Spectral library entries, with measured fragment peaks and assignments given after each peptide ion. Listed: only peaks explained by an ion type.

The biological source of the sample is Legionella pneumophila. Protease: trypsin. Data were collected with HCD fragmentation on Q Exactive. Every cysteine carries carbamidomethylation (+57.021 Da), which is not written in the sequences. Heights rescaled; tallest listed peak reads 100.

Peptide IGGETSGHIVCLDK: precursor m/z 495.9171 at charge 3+
102.055 14 imm(E)
110.072 16 imm(H)
115.050 11 internal-GG
129.102 41 y1-H2O
130.086 24 y1-NH3
143.118 18 a2
147.113 40 y1
159.076 6 internal-GE-CO
171.113 30 b2
187.071 12 internal-GE
200.139 10 a3
213.087 6 internal-ET-H2O
228.134 12 b3
231.097 6 internal-ET
244.093 12 internal-GGE
262.140 27 y2
374.205 7 y6++
375.223 9 y3
514.764 13 y9++
535.254 33 y4
565.287 28 y10++
629.809 6 y11++
634.323 29 y5
658.320 23 y12++
677.825 17 y13-H2O++
686.830 100 y13++
711.342 6 a8
739.336 13 b8
747.407 29 y6
884.466 12 y7
941.487 17 y8
1028.520 23 y9
1111.521 6 b11
1129.568 8 y10
Conf.: very strong

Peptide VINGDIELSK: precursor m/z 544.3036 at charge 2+
102.055 1 imm(E)
129.102 11 y1-H2O
147.113 5 y1
172.072 3 internal-NG
173.129 2 internal-LS-CO
183.113 2 internal-LS-H2O
185.165 100 a2
200.139 2 internal-IN-CO
201.123 4 internal-LS
213.160 22 b2
215.139 2 internal-IE-CO
216.134 3 y2-H2O
228.134 4 internal-IN
229.118 3 internal-DI
234.145 7 y2
243.134 2 internal-IE
285.156 2 internal-ING
287.098 6 internal-NGD
327.202 2 b3
347.229 11 y3
400.182 4 internal-INGD
415.182 3 internal-GDIE
458.261 3 y4-H2O
476.271 8 y4
589.356 9 y5
704.383 4 y6
761.404 17 y7
857.437 2 y8-H2O
858.424 10 y8-NH3
875.447 68 y8
971.503 2 y9-NH3
988.531 7 y9
Conf.: very strong